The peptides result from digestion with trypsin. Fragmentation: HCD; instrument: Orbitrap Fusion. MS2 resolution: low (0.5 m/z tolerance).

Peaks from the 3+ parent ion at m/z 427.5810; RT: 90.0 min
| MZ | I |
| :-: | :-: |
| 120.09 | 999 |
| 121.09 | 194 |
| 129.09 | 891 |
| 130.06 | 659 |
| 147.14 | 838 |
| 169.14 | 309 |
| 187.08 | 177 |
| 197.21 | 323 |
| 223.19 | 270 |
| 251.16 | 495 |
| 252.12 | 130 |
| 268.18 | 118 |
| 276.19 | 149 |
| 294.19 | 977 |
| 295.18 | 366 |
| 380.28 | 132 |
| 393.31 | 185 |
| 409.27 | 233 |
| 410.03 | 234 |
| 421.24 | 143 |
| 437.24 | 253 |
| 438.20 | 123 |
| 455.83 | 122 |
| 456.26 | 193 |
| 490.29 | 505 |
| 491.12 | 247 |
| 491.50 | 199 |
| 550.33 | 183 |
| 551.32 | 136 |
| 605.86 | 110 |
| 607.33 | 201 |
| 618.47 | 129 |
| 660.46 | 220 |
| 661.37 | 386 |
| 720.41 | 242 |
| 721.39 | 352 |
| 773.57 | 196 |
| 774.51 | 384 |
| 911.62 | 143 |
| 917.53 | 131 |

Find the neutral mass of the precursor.
It is 1279.721 Da, since (m/z − 1.00728) × 3 gives that value.

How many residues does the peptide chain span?
The peptide has 12 residues.

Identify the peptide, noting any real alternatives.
{"AGELHLGLPVFK": "near certain"}

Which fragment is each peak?
ion	m/z
y1	147.14
y2	294.19
y3	393.31
y3++	197.21
y4	490.29
y6	660.46
y7	773.57
y8++	456.26
b2	129.09
y2-H2O	276.19
immonium F	120.09

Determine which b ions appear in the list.
b2.

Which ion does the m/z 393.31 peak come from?
m/z 393.31, ion y3, the last 3 residues (VFK), charge 1+.

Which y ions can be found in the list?
y1, y2, y3, y4, y6, y7 and y8.